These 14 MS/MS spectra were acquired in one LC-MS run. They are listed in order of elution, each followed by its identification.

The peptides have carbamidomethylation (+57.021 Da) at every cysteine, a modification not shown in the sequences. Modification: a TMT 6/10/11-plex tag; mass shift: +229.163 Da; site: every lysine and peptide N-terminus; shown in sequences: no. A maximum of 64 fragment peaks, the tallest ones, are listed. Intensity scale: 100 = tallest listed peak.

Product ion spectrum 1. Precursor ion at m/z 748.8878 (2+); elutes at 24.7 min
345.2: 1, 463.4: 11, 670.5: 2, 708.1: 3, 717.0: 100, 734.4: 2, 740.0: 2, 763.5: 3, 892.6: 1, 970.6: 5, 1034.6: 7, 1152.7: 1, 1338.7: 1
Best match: DM[Oxidation]LEGQDSK
Confidence in the match: confident, 99%
Next best: none
Share of listed intensity explained: 21%
Protein's organism: Homo sapiens
Matched peaks:
  345.2 b1
  463.4 y2
  734.4 b4
  740.0 p-H2O²⁺
  763.5 y5
  892.6 y6
  1034.6 b7
  1152.7 y8

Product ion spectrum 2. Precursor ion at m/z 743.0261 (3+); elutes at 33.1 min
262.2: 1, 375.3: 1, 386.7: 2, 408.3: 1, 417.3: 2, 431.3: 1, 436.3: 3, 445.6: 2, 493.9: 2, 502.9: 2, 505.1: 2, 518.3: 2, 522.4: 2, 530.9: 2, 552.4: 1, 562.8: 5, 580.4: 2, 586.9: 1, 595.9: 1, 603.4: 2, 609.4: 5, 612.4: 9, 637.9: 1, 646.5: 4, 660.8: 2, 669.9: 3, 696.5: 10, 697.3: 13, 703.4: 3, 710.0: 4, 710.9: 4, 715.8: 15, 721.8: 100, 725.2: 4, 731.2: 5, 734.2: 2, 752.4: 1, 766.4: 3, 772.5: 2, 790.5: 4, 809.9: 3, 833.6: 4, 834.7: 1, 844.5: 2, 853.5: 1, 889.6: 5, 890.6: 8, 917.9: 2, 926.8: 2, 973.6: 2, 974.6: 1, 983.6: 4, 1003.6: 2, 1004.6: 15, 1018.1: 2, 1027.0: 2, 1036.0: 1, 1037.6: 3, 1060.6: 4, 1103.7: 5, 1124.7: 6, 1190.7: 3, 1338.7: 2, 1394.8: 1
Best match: NSSQGSVDVSM[Oxidation]GHSSFISR
Confidence in the match: confident, 99%
Next best: none
Share of listed intensity explained: 34%
Protein's organism: Homo sapiens
Matched peaks:
  522.4 y4
  562.8 y10²⁺
  603.4 y11-H2O²⁺
  609.4 y5
  612.4 y11²⁺
  646.5 b4
  696.5 y6
  703.4 b5
  766.4 b13²⁺
  772.5 b6-H2O
  790.5 b6
  809.9 b14²⁺
  833.6 y7
  834.7 y7+i
  889.6 b7
  890.6 y8
  983.6 b17²⁺
  1004.6 b8
  1037.6 y9
  1103.7 b9
  1124.7 y10
  1190.7 b10
  1338.7 y12

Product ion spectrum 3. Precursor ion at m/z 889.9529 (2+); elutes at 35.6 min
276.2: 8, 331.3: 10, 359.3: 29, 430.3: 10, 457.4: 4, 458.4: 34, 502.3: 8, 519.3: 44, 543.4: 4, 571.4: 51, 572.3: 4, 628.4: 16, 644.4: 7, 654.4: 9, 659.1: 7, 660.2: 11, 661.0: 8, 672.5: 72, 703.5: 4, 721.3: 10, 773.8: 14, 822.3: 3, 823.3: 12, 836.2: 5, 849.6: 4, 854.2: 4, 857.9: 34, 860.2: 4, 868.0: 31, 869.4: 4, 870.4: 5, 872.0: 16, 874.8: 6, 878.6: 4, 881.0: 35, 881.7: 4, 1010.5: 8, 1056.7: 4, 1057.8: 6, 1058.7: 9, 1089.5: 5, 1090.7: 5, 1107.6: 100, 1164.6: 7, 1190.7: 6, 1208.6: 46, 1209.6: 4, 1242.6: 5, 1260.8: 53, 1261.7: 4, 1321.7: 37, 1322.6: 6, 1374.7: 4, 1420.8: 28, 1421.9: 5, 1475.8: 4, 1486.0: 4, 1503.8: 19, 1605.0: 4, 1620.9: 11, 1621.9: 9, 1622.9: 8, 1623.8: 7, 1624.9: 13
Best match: EVLTPTSTSDNETR
Confidence in the match: confident, 99%
Next best: none
Share of listed intensity explained: 71%
Protein's organism: Homo sapiens
Matched peaks:
  276.2 y2
  331.3 a1
  359.3 b1
  430.3 a2
  458.4 b2
  502.3 y4-NH3
  519.3 y4
  543.4 a3
  571.4 b3
  572.3 b3+i
  654.4 b4-H2O
  672.5 b4
  703.5 y6-H2O
  721.3 y6
  822.3 y7
  881.0 p-H2O²⁺
  1010.5 y9
  1058.7 b8
  1107.6 y10
  1190.7 y11-H2O
  1208.6 y11
  1209.6 y11+i
  1242.6 b10-H2O
  1260.8 b10
  1261.7 b10+i
  1321.7 y12
  1322.6 y12+i
  1374.7 b11
  1420.8 y13
  1421.9 y13+i
  1475.8 a12
  1503.8 b12
  1605.0 b13

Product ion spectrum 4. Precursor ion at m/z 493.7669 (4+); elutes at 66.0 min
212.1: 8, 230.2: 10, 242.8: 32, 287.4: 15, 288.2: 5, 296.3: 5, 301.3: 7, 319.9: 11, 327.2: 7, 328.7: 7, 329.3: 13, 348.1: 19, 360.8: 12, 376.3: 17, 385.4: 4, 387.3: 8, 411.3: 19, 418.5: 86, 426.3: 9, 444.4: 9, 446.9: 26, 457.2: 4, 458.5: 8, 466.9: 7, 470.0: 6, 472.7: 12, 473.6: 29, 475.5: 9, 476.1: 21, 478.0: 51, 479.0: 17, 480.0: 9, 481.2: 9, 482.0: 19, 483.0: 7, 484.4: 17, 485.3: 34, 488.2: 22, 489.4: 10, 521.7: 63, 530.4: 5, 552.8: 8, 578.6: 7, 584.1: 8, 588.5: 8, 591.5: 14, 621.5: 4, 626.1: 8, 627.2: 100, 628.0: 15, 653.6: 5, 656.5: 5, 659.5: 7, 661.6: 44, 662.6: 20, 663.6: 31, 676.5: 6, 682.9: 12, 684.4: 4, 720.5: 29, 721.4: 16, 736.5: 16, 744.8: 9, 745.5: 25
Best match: ITM[Oxidation]EPNPHWHPVLR
Confidence in the match: confident, 99%
Next best: none
Share of listed intensity explained: 40%
Protein's organism: Homo sapiens
Matched peaks:
  242.8 y4²⁺
  387.3 y3
  418.5 y10³⁺
  426.3 b2-H2O
  444.4 b2
  472.7 y7²⁺
  484.4 y4
  489.4 p-H2O⁴⁺
  521.7 y8²⁺
  578.6 y9²⁺
  591.5 b3
  621.5 y5
  627.2 y10²⁺
  676.5 b9²⁺
  720.5 b4
  721.4 b4+i
  744.8 b10²⁺

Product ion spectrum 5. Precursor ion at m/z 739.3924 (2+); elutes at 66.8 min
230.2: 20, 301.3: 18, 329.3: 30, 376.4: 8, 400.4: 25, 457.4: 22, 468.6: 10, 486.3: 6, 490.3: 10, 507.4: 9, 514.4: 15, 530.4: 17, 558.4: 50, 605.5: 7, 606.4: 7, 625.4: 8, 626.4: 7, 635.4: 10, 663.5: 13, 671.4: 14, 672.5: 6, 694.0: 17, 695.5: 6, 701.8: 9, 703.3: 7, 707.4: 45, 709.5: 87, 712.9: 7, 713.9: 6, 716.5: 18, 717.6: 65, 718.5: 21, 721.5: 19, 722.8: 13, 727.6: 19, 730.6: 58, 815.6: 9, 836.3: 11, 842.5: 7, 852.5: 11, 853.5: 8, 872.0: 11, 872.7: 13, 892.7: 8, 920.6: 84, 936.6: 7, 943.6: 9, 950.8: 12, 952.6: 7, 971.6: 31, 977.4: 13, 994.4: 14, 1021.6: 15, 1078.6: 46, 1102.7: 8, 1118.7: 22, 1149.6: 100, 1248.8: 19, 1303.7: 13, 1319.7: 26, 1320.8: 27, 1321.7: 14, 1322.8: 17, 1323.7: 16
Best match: VAGTPCGVFGQR
Confidence in the match: confident, 99%
Next best: none
Share of listed intensity explained: 46%
Protein's organism: Homo sapiens
Matched peaks:
  301.3 a1
  329.3 b1
  400.4 b2
  457.4 b3
  490.3 y4-NH3
  507.4 y4
  530.4 a4
  558.4 b4
  606.4 y5
  663.5 y6
  730.6 p-H2O²⁺
  815.6 b6
  920.6 y8
  943.6 a8
  971.6 b8
  1021.6 y9
  1078.6 y10
  1118.7 b9
  1149.6 y11
  1303.7 b11

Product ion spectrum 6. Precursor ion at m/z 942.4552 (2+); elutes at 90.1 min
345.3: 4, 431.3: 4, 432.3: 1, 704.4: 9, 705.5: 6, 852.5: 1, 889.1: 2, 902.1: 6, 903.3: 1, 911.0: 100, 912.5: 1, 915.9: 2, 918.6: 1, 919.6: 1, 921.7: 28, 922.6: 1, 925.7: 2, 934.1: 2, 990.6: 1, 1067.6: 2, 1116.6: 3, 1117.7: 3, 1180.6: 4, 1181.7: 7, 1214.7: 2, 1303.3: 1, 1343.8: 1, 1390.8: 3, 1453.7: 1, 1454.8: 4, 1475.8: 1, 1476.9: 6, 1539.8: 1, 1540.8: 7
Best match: DPFDTLATM[Oxidation]TDQQR
Confidence in the match: probable, 90%
Next best: none
Share of listed intensity explained: 11%
Protein's organism: Homo sapiens
Matched peaks:
  345.3 b1
  431.3 y3
  432.3 y3+i
  704.4 b4
  1180.6 y10
  1453.7 b11

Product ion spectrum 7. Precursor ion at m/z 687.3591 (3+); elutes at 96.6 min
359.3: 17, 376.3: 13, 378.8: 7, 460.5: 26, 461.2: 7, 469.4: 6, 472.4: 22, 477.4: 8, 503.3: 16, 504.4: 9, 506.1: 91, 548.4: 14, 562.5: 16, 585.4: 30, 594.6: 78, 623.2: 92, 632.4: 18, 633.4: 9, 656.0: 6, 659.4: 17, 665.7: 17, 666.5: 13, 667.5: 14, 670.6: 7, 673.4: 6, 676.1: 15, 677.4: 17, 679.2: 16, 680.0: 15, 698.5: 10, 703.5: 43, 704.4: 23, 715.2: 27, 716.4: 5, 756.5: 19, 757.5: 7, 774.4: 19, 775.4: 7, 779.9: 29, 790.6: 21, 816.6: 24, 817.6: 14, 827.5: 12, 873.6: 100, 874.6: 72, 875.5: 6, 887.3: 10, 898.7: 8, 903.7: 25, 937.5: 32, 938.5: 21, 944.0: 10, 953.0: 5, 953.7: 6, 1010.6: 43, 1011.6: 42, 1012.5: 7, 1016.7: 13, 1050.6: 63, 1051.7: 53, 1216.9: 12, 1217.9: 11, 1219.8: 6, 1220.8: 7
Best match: GSSPESYIHGIAESQLR
Confidence in the match: confident, 99%
Next best: none
Share of listed intensity explained: 66%
Protein's organism: Homo sapiens
Matched peaks:
  469.4 b7²⁺
  503.3 y4
  506.1 y9²⁺
  562.5 y10²⁺
  585.4 b9-H2O²⁺
  594.6 b9²⁺
  623.2 b10²⁺
  632.4 y5
  633.4 y5+i
  670.6 b11-H2O²⁺
  703.5 y6
  704.4 y6+i
  715.2 b12²⁺
  756.5 b6-H2O
  757.5 b6-H2O+i
  774.4 b6
  775.4 b6+i
  816.6 y7
  817.6 y7+i
  873.6 y8
  874.6 y8+i
  887.3 b15²⁺
  937.5 b7
  938.5 b7+i
  1010.6 y9
  1050.6 b8
  1051.7 b8+i

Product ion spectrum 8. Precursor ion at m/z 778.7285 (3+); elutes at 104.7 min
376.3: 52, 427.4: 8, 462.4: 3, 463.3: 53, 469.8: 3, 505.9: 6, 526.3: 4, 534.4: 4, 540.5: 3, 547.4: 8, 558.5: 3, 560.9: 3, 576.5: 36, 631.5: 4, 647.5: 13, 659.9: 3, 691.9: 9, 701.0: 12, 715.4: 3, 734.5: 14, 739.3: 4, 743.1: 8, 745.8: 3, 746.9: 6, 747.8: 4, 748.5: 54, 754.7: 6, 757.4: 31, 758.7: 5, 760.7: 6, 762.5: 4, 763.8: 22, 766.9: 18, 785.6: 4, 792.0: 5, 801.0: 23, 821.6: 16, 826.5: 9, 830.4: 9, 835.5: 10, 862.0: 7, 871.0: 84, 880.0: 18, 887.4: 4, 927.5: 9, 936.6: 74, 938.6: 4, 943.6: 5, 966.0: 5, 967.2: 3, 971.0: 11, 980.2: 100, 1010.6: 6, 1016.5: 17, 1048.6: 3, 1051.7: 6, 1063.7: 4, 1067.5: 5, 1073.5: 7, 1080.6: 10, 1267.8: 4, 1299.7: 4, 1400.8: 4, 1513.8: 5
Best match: DSDPADGEGPETLSSALSK
Confidence in the match: confident, 99%
Next best: none
Share of listed intensity explained: 78%
Protein's organism: Homo sapiens
Matched peaks:
  376.3 y1
  463.3 y2
  547.4 b3
  558.5 y3-H2O
  576.5 y3
  631.5 y10²⁺
  647.5 y4
  659.9 y11²⁺
  691.9 b12-H2O²⁺
  701.0 b12²⁺
  715.4 b5
  734.5 y5
  748.5 b13-H2O²⁺
  757.4 b13²⁺
  792.0 b14-H2O²⁺
  801.0 b14²⁺
  821.6 y6
  830.4 b6
  835.5 b15-H2O²⁺
  871.0 b16-H2O²⁺
  880.0 b16²⁺
  887.4 b7
  927.5 b17-H2O²⁺
  936.6 b17²⁺
  971.0 b18-H2O²⁺
  980.2 b18²⁺
  1016.5 b8
  1073.5 b9
  1299.7 b11
  1400.8 b12
  1513.8 b13

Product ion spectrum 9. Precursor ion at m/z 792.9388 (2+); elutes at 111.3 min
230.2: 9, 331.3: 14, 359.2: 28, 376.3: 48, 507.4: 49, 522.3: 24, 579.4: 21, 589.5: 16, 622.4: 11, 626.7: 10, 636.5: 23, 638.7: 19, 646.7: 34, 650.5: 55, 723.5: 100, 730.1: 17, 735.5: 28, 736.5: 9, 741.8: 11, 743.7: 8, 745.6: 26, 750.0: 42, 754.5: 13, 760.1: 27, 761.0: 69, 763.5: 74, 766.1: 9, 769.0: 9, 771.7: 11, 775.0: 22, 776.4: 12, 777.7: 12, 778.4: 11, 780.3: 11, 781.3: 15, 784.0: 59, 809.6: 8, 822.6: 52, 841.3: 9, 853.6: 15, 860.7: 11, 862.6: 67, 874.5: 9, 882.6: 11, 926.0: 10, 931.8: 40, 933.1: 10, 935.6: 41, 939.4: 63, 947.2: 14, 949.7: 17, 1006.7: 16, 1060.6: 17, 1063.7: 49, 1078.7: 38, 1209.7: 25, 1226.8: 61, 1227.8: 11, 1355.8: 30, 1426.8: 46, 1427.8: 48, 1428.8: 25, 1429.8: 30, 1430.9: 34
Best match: EYGALVSEMK
Confidence in the match: confident, 99%
Next best: none
Share of listed intensity explained: 54%
Protein's organism: Homo sapiens
Matched peaks:
  331.3 a1
  359.2 b1
  376.3 y1
  507.4 y2
  522.3 b2
  579.4 b3
  622.4 a4
  636.5 y3
  650.5 b4
  723.5 y4
  735.5 a5
  745.6 b5-H2O
  763.5 b5
  784.0 p-H2O²⁺
  822.6 y5
  862.6 b6
  935.6 y6
  949.7 b7
  1006.7 y7
  1060.6 b8-H2O
  1063.7 y8
  1078.7 b8
  1209.7 b9
  1226.8 y9
  1227.8 y9+i

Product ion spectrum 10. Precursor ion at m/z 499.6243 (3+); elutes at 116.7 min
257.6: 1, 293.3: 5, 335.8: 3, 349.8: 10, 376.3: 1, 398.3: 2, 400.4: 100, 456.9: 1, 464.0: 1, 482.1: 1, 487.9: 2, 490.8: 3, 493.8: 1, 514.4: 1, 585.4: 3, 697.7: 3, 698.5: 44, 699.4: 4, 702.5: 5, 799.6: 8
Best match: FHALPPFSVPR
Confidence in the match: probable, 90%
Next best: none
Share of listed intensity explained: 91%
Protein's organism: Homo sapiens
Matched peaks:
  293.3 b3²⁺
  349.8 b4²⁺
  398.3 b5²⁺
  400.4 y7²⁺
  514.4 b2
  585.4 b3
  698.5 b4
  699.4 b4+i
  702.5 y6
  799.6 y7

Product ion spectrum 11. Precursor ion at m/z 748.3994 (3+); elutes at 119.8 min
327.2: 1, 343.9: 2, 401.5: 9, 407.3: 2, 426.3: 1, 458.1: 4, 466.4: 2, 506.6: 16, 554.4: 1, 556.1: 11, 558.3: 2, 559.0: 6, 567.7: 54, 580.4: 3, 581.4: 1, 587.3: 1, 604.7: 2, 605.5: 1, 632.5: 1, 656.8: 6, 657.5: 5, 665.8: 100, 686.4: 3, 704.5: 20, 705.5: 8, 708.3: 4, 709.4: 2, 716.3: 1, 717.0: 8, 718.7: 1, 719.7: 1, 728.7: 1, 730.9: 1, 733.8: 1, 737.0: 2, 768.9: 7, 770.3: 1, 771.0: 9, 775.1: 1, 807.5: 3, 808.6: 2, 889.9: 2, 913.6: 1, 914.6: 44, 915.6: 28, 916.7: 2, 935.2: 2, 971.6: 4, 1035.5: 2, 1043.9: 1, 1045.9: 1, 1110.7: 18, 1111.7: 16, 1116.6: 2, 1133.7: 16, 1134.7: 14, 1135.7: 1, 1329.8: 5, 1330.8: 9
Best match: CGASVPIPVPTQVQNYQR
Confidence in the match: confident, 99%
Next best: none
Share of listed intensity explained: 76%
Protein's organism: Homo sapiens
Matched peaks:
  401.5 b6²⁺
  506.6 b8²⁺
  556.1 b9²⁺
  558.3 y9-H2O²⁺
  567.7 y9²⁺
  580.4 y4
  581.4 y4+i
  665.8 y11²⁺
  686.4 b5-H2O
  704.5 b5
  705.5 b5+i
  708.3 y5
  807.5 y6
  808.6 y6+i
  914.6 b7
  915.6 b7+i
  1110.7 b9
  1111.7 b9+i
  1133.7 y9
  1329.8 y11

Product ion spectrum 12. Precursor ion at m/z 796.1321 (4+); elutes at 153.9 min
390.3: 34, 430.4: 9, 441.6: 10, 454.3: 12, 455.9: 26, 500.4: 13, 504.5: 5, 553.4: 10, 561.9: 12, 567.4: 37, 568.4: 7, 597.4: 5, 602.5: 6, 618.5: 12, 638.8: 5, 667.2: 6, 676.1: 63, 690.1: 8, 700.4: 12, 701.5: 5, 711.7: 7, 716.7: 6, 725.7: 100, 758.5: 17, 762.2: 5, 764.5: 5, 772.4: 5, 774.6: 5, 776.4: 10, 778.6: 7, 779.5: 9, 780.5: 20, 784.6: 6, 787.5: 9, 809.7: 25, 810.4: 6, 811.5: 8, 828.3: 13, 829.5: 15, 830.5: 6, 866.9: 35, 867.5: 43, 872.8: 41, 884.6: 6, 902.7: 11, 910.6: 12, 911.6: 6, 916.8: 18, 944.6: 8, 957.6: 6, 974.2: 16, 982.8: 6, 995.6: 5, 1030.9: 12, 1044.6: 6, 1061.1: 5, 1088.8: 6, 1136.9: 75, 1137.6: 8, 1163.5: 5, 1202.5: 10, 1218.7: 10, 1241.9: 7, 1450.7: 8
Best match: SIHPDMPDLDVPAWCSSSQEFVAAHR
Confidence in the match: confident, 99%
Next best: none
Share of listed intensity explained: 74%
Protein's organism: Homo sapiens
Matched peaks:
  390.3 b5²⁺
  430.4 b2
  454.3 y4
  455.9 b6²⁺
  504.5 b7²⁺
  553.4 y5
  561.9 b8²⁺
  567.4 b3
  568.4 b3+i
  618.5 b9²⁺
  676.1 b10²⁺
  690.1 y12²⁺
  700.4 y6
  701.5 y6+i
  725.7 b11²⁺
  758.5 y20³⁺
  779.5 b5
  809.7 b13²⁺
  811.5 y7-H2O
  829.5 y7
  830.5 y7+i
  866.9 y15²⁺
  872.8 y23³⁺
  902.7 b14²⁺
  910.6 b6
  911.6 b6+i
  916.8 y16²⁺
  957.6 y8
  974.2 y17²⁺
  982.8 b15²⁺
  1030.9 y18²⁺
  1044.6 y9
  1136.9 y20²⁺
  1202.5 y21²⁺
  1218.7 y11
  1241.9 b20²⁺

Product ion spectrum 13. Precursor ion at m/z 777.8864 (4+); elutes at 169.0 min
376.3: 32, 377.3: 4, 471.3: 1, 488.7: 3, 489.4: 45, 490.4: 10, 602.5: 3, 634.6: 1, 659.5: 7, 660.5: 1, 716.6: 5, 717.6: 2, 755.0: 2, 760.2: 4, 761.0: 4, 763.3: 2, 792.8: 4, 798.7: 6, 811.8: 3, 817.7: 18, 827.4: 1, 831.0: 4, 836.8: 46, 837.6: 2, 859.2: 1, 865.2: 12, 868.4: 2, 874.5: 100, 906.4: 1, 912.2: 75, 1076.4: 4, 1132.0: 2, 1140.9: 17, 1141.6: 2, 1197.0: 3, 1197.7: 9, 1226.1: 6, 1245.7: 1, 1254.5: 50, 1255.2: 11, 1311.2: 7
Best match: CIEVM[Oxidation]GDGCLNNEHFEELGGILK
Confidence in the match: probable, 90%
Next best: none
Share of listed intensity explained: 38%
Protein's organism: Homo sapiens
Matched peaks:
  376.3 y1
  377.3 y1+i
  489.4 y2
  490.4 y2+i
  602.5 y3
  659.5 y4
  660.5 y4+i
  716.6 y5
  717.6 y5+i
  865.2 y13²⁺
  1076.4 b16²⁺
  1140.9 b17²⁺
  1197.0 b18²⁺
  1254.5 b20²⁺

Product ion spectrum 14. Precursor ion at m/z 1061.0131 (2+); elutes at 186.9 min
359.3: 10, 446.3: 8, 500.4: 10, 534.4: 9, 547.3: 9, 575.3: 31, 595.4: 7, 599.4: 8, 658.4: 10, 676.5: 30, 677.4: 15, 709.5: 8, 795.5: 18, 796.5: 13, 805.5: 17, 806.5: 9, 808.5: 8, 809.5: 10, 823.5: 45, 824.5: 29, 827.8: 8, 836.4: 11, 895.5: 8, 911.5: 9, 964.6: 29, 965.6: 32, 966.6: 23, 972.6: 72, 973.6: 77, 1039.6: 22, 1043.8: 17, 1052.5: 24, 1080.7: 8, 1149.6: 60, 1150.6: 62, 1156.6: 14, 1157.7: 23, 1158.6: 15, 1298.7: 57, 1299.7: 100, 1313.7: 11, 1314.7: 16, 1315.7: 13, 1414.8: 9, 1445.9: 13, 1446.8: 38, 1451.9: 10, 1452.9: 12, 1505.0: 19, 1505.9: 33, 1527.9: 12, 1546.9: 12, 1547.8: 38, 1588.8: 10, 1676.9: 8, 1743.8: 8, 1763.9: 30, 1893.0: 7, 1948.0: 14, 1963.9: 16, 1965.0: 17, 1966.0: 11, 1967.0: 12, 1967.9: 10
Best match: ESETFPNDYTLSFWR
Confidence in the match: confident, 99%
Next best: none
Share of listed intensity explained: 35%
Protein's organism: Homo sapiens
Matched peaks:
  359.3 b1
  446.3 b2
  547.3 a3
  575.3 b3
  595.4 y4
  658.4 b4-H2O
  676.5 b4
  677.4 b4+i
  795.5 a5
  805.5 b5-H2O
  806.5 b5-H2O+i
  809.5 y6
  823.5 b5
  824.5 b5+i
  972.6 y7
  1149.6 b8
  1298.7 y10
  1445.9 y11
  1546.9 y12
  1743.8 b13-NH3

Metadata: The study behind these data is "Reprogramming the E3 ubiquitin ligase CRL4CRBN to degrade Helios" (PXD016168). The sample was sourced from Homo sapiens. The study develops small-molecule molecular glues that reprogram the CRL4-CRBN E3 ligase to degrade the Treg transcription factor Helios. Global proteomics in Jurkat cells treated with DMSO (triplicate) or 1 µM of compound ALV1 or ALV2 for 4 hours assesses degradation selectivity, with all conditions multiplexed in one TMT 11-plex pool analysed as 24 fractions. Sample conditions: run type: fraction series; strain: Jurkat; material: cells; health: T-cell acute lymphoblastic leukemia cell line; time: 4 hours; tmt channels: vehicle (DMSO) x3, ALV1 1 µM, ALV2 1 µM; fraction: 18. Protein cleavage by trypsin. Precursors were fragmented using CID; instrument: Orbitrap Fusion Lumos. Expect fragment mass errors of up to 0.5 m/z.